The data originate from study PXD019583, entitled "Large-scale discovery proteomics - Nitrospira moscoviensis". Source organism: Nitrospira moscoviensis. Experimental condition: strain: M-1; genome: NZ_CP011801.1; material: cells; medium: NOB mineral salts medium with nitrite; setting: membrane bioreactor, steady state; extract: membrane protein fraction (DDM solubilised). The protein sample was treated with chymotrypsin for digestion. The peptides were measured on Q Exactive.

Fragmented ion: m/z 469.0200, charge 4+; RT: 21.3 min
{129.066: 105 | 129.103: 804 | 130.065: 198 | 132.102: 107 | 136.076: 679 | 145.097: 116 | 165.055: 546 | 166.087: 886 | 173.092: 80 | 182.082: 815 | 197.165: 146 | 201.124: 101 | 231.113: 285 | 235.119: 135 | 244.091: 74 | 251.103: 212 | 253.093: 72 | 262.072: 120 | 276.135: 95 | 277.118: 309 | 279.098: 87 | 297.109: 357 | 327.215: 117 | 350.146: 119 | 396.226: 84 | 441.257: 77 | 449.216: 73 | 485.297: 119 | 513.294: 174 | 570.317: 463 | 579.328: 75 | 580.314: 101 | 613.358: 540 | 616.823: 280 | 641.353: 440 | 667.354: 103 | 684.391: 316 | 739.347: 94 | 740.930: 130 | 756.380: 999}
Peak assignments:
- 166.087: y1 +F
- 740.930: b14^2
- 276.135: y2-18
- 277.118: y2-17
- 580.314: y10-17^2
- 396.226: b4-17
Best hit: KIGNVGKIKQEDIGVQF, probability 60% / something unlisted, probability 40%
Measured neutral mass: 1872.051 Da